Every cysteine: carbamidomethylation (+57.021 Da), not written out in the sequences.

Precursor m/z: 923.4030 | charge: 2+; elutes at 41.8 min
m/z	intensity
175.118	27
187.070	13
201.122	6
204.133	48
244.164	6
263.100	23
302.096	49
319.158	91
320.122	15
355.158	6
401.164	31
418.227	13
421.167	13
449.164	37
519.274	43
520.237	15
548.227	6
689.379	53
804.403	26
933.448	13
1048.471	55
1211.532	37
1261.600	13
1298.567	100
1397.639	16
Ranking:
1. FDGEVSYDEDGITVN(deam)GK (prob. 99%)
Calculated mass: 1844.7952 Da; Error: -2.0 ppm; Explained intensity: 93%; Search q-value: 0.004; Residues whose order the peaks leave open: F1-D2, G11-I12, G16-K17
Fragment annotation: 187.070 int(GE); 201.122 int(TV); 204.133 y(2); 263.100 b(2); 302.096 int(DGE); 319.158 y(3); 320.122 b(3); 401.164 int(DGEV); 418.227 y(4); 421.167 a(4); 449.164 b(4); 519.274 y(5); 520.237 a(5); 548.227 b(5); 689.379 y(7); 804.403 y(8); 933.448 y(9); 1048.471 y(10); 1211.532 y(11); 1298.567 y(12); 1397.639 y(13)

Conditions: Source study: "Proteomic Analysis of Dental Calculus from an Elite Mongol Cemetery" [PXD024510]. Sample details: organism: Homo sapiens; material: dental calculus (archaeological); extract: SP3 protein extraction, trypsin digest. Proteins were proteolysed with trypsin. MS/MS acquired on Q Exactive.